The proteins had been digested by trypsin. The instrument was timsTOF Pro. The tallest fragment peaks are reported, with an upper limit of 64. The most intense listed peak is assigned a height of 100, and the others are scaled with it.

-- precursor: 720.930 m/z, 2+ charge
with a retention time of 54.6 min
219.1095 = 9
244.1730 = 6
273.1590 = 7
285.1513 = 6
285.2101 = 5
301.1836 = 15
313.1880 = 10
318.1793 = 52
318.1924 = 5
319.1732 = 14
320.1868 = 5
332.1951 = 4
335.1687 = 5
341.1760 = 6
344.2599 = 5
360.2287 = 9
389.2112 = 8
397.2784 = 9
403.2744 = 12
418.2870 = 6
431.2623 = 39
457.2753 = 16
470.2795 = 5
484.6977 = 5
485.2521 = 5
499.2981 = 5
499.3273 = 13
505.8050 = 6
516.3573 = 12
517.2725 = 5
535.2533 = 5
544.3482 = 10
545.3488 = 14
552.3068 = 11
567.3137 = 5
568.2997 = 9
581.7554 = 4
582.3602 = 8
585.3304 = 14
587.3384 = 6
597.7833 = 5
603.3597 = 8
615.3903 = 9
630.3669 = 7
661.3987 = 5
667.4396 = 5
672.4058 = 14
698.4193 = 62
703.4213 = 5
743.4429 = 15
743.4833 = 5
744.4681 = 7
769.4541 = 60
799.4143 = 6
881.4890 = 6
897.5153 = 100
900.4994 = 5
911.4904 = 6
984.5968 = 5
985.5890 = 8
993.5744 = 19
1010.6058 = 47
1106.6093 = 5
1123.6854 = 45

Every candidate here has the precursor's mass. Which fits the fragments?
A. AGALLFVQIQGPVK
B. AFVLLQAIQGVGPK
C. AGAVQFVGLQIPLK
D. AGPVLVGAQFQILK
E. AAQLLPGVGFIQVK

The answer is B, AFVLLQAIQGVGPK. Per candidate, the matched b and y ions number 3 for A, 16 for B, 0 for C, 0 for D and 0 for E.

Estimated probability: 0.99
Fragment assignments: 219.11 -> b2+; 301.18 -> y3+; 313.19 -> int(LQA); 318.18 -> b3+; 360.23 -> int(FVL); 431.26 -> b4+; 457.28 -> y5+; 505.81 -> y10++; 544.35 -> b5+; 568.30 -> y6-NH3+; 585.33 -> y6+; 603.36 -> y12-NH3++; 672.41 -> b6+; 698.42 -> y7+; 743.44 -> b7+; 769.45 -> y8+; 897.52 -> y9+; 984.60 -> b9+; 993.57 -> y10-NH3+; 1010.61 -> y10+; 1123.69 -> y11+